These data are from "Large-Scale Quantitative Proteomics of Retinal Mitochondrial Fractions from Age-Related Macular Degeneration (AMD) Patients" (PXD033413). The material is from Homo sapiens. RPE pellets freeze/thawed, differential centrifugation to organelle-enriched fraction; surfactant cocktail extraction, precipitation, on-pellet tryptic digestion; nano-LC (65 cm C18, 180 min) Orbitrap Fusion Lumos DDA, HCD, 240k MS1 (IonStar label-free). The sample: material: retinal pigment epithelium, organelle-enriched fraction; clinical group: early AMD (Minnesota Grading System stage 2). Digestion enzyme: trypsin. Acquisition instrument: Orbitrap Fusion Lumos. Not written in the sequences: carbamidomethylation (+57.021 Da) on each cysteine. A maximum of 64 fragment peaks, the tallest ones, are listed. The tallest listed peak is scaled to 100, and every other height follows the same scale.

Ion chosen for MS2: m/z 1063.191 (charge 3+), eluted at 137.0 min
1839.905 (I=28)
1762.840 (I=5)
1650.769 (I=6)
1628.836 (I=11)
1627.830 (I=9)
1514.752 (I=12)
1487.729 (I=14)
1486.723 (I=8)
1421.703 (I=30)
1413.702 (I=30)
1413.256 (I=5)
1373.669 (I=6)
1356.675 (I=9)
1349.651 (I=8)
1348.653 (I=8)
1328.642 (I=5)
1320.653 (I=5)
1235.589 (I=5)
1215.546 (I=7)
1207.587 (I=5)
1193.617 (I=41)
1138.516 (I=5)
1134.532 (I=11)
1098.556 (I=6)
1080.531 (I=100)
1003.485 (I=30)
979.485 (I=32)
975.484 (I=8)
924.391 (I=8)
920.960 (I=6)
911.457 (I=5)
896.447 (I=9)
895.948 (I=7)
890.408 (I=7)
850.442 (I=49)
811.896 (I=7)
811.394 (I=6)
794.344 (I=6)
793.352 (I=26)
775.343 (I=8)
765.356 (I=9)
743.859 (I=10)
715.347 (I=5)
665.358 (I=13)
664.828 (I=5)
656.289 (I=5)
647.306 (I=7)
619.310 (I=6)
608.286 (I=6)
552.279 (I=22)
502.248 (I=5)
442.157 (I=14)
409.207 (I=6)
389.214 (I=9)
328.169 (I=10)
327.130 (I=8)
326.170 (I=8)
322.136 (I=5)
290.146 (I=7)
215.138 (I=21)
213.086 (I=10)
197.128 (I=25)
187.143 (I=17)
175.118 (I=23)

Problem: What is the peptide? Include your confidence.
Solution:
1. LTMPNDDITHPIPDLTGYITEGQIYVDR, probability 0.99

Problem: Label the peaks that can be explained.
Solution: y9 at 1080.531 | y7 at 850.442 | y10 at 1193.617 | y8 at 979.485 | y12 at 1413.702 | y25^2+ at 1421.703 | y16 at 1839.905 | b2-H2O at 197.128 | y1 at 175.118 | y4 at 552.279 | b2 at 215.138 | a2 at 187.143 | int. PNDD at 442.157 | y5 at 665.358 | y13 at 1514.752 | y14 isotope at 1628.836 | b3-H2O at 328.169 | int. PD at 213.086 | y11 at 1356.675 | y3 at 389.214 | y14 at 1627.830 | b12 isotope at 1349.651 | int. PND at 327.130 | b12 at 1348.653 | int. IPD at 326.170 | int. PDLTGY at 647.306 | y2 at 290.146 | y16-H2O^2+ at 911.457 | b10 at 1138.516 | int. PNDDIT at 656.289